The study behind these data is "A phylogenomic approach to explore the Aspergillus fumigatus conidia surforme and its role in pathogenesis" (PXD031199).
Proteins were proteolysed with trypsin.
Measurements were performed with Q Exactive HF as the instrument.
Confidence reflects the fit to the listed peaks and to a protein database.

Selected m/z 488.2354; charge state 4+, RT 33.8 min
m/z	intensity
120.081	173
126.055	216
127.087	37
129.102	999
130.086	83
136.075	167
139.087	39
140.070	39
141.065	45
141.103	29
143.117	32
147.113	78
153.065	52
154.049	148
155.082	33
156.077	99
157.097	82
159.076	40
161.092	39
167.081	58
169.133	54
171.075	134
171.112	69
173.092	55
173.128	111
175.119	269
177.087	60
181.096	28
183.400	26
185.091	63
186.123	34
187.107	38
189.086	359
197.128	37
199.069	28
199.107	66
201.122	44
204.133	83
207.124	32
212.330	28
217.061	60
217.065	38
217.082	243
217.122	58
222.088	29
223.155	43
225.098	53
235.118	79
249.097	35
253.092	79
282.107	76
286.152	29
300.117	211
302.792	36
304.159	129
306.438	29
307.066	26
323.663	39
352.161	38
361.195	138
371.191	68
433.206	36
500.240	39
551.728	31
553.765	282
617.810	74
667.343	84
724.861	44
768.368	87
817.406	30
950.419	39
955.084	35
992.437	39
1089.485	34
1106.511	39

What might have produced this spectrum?
#1 SETPSDVKPSFEGREER (almost certain, 99%)

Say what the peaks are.
- 120.08: F immonium
- 175.12: y1
- 189.09: a2
- 199.07: b2-H2O
- 217.08: b2
- 286.15: y2-H2O
- 300.12: b3-H2O
- 304.16: y2
- 323.66: y5++
- 433.21: y3
- 553.77: y9++
- 617.81: y10++
- 667.34: y11++
- 724.86: y12++
- 768.37: y13++
- 992.44: y8-NH3
- 1089.49: y9-NH3
- 1106.51: y9

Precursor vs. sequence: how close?
Calc. m/z 488.2354, error -0.1 ppm.

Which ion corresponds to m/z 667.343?
That's y11++ at m/z 667.343, in other words the last 11 residues (VKPSFEGREER), charge 2+.

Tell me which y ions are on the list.
y1, y2, y3, y5, y9, y10, y11, y12 and y13.

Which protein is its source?
dihydrolipoyllysine-residue succinyltransferase (IFM60648_09278, A0ABQ1AZP9, Aspergillus lentulus), residues 214 to 230; it is shared, with other genes numbering 2.